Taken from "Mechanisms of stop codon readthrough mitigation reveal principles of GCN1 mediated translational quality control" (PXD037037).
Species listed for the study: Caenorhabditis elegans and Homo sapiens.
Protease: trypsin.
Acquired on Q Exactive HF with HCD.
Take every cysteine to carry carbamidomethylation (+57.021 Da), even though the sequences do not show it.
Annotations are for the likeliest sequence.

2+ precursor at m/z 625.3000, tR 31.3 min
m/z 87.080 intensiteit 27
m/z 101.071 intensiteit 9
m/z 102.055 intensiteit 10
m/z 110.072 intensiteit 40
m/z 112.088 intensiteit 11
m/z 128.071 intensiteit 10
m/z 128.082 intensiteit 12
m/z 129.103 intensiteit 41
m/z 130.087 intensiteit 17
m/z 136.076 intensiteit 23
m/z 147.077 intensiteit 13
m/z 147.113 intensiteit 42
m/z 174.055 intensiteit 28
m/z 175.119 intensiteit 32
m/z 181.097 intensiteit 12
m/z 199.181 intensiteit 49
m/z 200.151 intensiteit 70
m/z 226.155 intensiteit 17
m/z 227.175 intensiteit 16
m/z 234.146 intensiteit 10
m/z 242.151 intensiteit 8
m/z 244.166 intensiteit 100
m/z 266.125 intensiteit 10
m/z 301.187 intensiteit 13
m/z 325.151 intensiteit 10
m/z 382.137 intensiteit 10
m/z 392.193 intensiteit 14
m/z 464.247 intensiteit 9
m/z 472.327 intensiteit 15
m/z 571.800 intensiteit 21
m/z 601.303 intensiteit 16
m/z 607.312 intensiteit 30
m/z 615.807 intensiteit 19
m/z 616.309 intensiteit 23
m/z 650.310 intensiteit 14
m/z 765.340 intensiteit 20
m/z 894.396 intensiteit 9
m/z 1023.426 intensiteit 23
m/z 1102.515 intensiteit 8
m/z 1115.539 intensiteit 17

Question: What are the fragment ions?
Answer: y1 +R at 175.12, y4 +TTS at 464.25, y6 +GE at 650.31, y7 +N[Deamidated] at 765.34, y9 +EE at 1023.43, b2 +LI at 227.18, a2 at 199.18, Imm-E at 102.06, Imm-R-17 at 112.09

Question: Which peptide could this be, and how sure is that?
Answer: LIEEN[Deamidated]GETTSR
Match confidence: almost certain, 99%

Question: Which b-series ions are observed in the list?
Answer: b2.

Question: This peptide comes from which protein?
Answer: FHA domain-containing protein (slmp-1, U4PEB6, Caenorhabditis elegans), residues 261 to 271.